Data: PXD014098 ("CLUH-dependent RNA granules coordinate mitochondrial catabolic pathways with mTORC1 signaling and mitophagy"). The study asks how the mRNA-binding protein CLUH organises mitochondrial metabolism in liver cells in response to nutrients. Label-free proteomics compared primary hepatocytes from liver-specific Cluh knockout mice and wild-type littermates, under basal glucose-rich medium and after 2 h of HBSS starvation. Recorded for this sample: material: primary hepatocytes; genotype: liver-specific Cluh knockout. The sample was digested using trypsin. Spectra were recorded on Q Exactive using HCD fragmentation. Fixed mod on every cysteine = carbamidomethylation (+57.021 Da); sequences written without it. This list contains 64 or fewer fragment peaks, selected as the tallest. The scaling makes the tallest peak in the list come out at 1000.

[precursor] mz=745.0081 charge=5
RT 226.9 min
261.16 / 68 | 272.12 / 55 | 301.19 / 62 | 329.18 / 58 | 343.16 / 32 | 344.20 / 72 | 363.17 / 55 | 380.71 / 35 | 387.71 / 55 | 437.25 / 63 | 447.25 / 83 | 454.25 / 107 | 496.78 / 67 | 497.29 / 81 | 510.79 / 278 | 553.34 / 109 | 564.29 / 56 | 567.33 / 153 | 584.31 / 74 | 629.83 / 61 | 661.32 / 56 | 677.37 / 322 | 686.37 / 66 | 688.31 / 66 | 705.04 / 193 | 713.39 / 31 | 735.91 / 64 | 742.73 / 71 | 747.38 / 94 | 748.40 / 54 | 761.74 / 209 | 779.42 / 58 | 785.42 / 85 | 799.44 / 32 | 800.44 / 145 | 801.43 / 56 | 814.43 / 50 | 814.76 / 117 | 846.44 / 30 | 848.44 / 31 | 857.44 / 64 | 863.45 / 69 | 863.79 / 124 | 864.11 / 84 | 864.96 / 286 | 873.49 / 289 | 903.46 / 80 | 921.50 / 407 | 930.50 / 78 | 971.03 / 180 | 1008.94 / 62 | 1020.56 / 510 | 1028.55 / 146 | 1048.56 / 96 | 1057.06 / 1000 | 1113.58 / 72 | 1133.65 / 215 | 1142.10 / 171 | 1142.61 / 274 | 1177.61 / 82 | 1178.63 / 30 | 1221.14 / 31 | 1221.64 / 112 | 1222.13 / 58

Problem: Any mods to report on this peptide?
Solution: No.

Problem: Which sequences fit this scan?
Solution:
  LQQHGIPVFIFSAGIGDVLEEVIRQAGVYHSNVK [probable]

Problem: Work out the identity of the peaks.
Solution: y19++ = 1057.06, b9 = 1020.56, y16++ = 921.50, b6 = 677.37, b8 = 873.49, y15++ = 864.96, b9++ = 510.79, y21++ 13C = 1142.61, b10 = 1133.65, y21+++ = 761.74, y19+++ = 705.04, y17++ = 971.03, y21++ = 1142.10, b10++ = 567.33, y18++ = 1028.55, y14++ = 800.44, y23+++ 13C = 814.76, y19-NH3++ = 1048.56, y6 = 747.38, y22+++ = 785.42, y4 = 447.25, y22++ = 1177.61, y8 = 903.46, y5 = 584.31, y20++ = 1113.58, internal-PVF = 344.20, y20+++ = 742.73, y24+++ = 863.45, internal-FI = 261.16, y12++ = 686.37, y13++ = 735.91, b8++ = 437.25, y11++ = 629.83, internal-SAGI = 329.18, b5 = 564.29, internal-FSAG = 363.17, b7++ = 387.71, internal-GDV = 272.12, b14++ = 748.40, y23+++ = 814.43, internal-GIGD = 343.16, y23++ = 1221.14, y7 = 846.44

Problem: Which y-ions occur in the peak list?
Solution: y4, y5, y6, y7, y8, y11, y12, y13, y14, y15, y16, y17, y18, y19, y20, y21, y22, y23 and y24.

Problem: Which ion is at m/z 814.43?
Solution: Assignment for m/z 814.43: y23+++, i.e. the last 23 residues (SAGIGDVLEEVIRQAGVYHSNVK), charge 3+.